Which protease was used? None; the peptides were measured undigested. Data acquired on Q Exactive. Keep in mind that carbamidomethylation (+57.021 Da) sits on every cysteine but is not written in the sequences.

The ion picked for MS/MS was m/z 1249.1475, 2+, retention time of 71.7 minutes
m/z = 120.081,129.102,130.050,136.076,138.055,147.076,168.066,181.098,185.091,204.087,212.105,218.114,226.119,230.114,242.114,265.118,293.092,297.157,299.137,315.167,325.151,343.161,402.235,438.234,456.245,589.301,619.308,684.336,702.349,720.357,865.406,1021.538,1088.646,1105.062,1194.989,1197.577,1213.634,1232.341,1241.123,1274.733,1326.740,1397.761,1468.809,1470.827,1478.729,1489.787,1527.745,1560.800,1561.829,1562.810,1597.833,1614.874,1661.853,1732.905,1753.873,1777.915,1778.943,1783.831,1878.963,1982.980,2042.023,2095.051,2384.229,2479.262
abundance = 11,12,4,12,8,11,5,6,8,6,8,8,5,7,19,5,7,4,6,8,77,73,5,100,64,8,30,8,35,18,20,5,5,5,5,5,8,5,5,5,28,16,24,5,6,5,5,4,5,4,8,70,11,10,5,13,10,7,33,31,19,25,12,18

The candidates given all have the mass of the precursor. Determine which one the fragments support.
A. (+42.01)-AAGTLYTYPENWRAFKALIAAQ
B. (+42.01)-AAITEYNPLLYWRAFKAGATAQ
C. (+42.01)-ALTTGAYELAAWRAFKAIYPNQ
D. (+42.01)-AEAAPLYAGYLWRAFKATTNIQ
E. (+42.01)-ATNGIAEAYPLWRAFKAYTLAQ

Candidate A. b and y ions that find a matching peak: 20 for A, 4 for B, 4 for C, 2 for D and 3 for E.

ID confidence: 0.99
Peak annotations:
ion	m/z
F immonium	120.081
y1-NH3	130.050
Y immonium	136.076
y1	147.076
b2	185.091
int AGT-H2O	212.105
y2	218.114
int AGT	230.114
b3	242.114
int YT	265.118
a4	315.167
b4-H2O	325.151
b4	343.161
y4	402.235
b5-H2O	438.234
b5	456.245
b6	619.308
b7-H2O	702.349
b7	720.357
b8-H2O	865.406
y17 2+	1021.538
y10	1088.646
b19 2+	1105.062
y11	1274.733
y14-NH3	1597.833
y14	1614.874
y15	1777.915
b15	1783.831
y16	1878.963
b17	1982.980
y17	2042.023
y21	2384.229